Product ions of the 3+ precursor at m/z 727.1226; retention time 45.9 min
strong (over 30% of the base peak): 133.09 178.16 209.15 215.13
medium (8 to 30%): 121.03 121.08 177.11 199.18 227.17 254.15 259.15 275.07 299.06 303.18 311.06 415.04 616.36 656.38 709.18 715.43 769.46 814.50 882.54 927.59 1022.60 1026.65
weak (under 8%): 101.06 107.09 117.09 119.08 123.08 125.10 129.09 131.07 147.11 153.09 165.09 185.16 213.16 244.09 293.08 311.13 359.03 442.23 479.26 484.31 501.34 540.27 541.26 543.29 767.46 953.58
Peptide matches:
1) IIVQMAIIASLVIVVDQILK (0.99)
Monoisotopic mass: 2178.3425 Da | Error: +1.6 ppm | Cleavages seen: 12 of 19 | Species: Vibrio cholerae | Precursor neutral mass: 2178.346 Da
Peak identities: 147.11: y_1; 199.18: a_2; 227.17: b_2; 442.23: int(VVDQ); 484.31: y_4-NH3; 501.34: y_4; 616.36: y_5; 656.38: b_6; 715.43: y_6; 769.46: b_7; 814.50: y_7; 882.54: b_8; 927.59: y_8; 953.58: b_9; 1022.60: b_10-H2O; 1026.65: y_9

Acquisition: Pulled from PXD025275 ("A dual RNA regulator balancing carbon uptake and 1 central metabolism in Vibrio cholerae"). The sample was sourced from Vibrio cholerae O1 biovar El Tor str. N16961. Conditions of this sample: material: cell lysate immunoprecipitate; genotype: wild type with empty vector control; treatment: anti-FLAG pull-down; medium: LB; time: mid-log phase. Cleavage enzyme: trypsin. The spectra come from Q Exactive Plus, and fragmentation was by HCD.